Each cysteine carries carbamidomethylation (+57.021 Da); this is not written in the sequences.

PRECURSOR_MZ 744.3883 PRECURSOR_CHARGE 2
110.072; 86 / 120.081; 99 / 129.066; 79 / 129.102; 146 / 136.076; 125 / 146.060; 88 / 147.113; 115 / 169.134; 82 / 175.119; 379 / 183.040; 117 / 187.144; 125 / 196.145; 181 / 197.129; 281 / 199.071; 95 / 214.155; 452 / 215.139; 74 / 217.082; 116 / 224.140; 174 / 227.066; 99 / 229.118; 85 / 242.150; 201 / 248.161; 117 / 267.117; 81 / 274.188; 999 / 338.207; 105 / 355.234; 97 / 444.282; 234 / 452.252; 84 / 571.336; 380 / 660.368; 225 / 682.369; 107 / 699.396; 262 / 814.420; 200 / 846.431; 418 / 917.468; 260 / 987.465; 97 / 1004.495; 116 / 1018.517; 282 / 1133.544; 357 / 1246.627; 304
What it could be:
#1 QLLDTAGEGTLDVR [0.99]
Modifications: none | Elemental formula: C62H106N18O24 | Monoisotopic mass: 1486.7627 Da | Explained intensity: 66% | Bond coverage: 8 of 13 | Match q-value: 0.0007 | Precursor neutral mass: 1486.762 Da | Order not fixed by the main ion series: Q1-L2, G7-E8, G9-D12
What each peak is: y1+ (175.119); y2+ (274.188); y6+ (660.368); y8+ (846.431); y9+ (917.468); y10+ (1018.517); y11+ (1133.544); y12+ (1246.627); b2+ (242.150); b3+ (355.234); b2-H2O+ (224.140); b3-NH3+ (338.207); b4-H2O+ (452.252); a2+ (214.155); AG internal (129.066); TL-CO internal (187.144); TL-H2O internal (197.129); DT-H2O internal (199.071); TL internal (215.139); DT internal (217.082); LD internal (229.118)

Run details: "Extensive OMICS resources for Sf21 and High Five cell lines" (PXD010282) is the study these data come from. Organisms in this study: Spodoptera frugiperda and Trichoplusia ni. Sample details: strain: Sf21; material: cells; extract: tryptic peptides, high pH reversed-phase prefractionated; method: MaxQuant Andromeda peak list, HCD FTMS. Proteins were subjected to digestion with trypsin. Multiply charged fragments may be listed at their singly charged m/z, since the data were charge-deconvoluted.